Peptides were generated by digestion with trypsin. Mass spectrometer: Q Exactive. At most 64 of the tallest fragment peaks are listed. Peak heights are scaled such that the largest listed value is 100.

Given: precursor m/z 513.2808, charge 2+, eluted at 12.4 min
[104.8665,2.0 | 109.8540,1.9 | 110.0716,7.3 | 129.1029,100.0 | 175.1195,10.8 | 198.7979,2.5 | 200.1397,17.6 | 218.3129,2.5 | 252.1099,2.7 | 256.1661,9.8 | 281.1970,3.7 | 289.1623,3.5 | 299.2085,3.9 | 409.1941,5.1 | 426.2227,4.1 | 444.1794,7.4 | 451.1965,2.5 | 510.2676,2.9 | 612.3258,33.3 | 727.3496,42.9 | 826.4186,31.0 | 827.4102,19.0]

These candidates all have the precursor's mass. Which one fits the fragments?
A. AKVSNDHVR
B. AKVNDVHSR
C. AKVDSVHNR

The answer is C.

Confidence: 0.99
Assigned peaks: 175.12 -> y1, 289.16 -> y2, 426.22 -> y3, 612.33 -> y5, 727.35 -> y6, 826.42 -> y7, 200.14 -> b2, 299.21 -> b3, 409.19 -> y3-NH3, 281.20 -> b3-H2O, 252.11 -> HN internal, 110.07 -> Imm-H